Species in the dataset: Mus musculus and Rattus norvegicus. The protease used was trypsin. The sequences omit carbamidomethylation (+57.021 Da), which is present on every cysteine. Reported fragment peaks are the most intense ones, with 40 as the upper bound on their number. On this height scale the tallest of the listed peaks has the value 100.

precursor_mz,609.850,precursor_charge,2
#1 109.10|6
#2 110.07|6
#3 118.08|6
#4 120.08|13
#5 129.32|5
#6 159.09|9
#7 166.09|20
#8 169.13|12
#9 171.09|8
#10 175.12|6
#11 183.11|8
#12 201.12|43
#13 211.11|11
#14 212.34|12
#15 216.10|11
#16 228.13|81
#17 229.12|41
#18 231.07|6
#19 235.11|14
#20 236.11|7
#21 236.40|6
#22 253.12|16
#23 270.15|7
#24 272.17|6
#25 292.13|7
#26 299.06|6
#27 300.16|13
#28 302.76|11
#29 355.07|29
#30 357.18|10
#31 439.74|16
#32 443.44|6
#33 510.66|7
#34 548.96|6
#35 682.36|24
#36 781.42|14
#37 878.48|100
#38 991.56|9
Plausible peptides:
#1 LNIPVS(-18.01)QVNPR	probable
Mods: dehydration on S6
Chemical formula: C54H91N17O15
Bond coverage: 6 of 10
Observed mass: 1217.685 Da
Annotated peaks:
- y1, 175.12
- y2, 272.17
- y6, 682.36
- y7, 781.42
- y8, 878.48
- y8++, 439.74
- y9, 991.56
- b2, 228.13
- b2-NH3, 211.11